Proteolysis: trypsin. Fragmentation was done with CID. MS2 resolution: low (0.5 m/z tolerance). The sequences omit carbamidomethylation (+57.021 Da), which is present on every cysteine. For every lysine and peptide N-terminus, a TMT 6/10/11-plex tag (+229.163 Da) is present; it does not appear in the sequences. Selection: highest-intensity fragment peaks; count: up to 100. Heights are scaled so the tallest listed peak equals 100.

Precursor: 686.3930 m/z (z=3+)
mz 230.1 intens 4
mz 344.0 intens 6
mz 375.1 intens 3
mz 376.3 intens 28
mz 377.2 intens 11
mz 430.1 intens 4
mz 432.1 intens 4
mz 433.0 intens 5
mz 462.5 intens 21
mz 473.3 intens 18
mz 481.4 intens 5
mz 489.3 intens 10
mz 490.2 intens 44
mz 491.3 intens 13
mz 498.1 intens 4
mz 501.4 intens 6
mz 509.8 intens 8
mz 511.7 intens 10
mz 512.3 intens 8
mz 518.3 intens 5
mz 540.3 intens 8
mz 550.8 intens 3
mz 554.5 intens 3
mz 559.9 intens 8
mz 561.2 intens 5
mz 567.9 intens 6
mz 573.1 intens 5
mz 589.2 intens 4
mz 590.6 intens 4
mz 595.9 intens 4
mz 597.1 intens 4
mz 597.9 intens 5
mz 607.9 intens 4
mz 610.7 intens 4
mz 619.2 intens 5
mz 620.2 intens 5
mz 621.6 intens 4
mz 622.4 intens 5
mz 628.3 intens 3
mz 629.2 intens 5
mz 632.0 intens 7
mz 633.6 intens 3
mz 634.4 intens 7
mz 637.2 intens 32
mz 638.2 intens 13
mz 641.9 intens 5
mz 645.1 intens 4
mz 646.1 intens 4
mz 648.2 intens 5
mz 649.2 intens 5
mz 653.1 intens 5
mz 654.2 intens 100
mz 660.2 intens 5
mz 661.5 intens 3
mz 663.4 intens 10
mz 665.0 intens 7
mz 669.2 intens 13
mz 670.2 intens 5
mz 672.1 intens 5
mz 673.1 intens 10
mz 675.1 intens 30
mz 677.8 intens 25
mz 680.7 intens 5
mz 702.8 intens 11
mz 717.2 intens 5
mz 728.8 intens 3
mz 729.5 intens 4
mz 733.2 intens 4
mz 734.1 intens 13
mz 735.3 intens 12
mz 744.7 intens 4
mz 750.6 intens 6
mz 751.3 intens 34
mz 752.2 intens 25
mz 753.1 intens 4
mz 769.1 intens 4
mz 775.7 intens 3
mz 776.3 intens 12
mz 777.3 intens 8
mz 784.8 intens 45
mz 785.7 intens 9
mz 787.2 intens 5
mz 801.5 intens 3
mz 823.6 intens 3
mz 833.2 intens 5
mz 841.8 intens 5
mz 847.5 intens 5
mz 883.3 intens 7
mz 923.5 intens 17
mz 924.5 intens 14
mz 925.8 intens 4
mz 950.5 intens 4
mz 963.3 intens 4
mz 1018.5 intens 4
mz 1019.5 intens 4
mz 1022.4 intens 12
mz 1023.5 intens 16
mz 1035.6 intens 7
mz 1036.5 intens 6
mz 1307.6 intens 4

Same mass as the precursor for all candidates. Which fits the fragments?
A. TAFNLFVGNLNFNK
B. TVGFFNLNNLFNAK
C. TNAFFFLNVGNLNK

Answer A: TAFNLFVGNLNFNK.

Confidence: very strong, 99%
Assigned peaks: 376.3 y1; 473.3 y2-NH3; 490.2 y2; 491.3 y2 isotope; 511.7 b7++; 518.3 y7++; 540.3 b8++; 637.2 y3; 638.2 y3 isotope; 654.2 b10++; 663.4 b4; 751.3 y4; 776.3 b5; 784.8 b12++; 923.5 b6; 1022.4 b7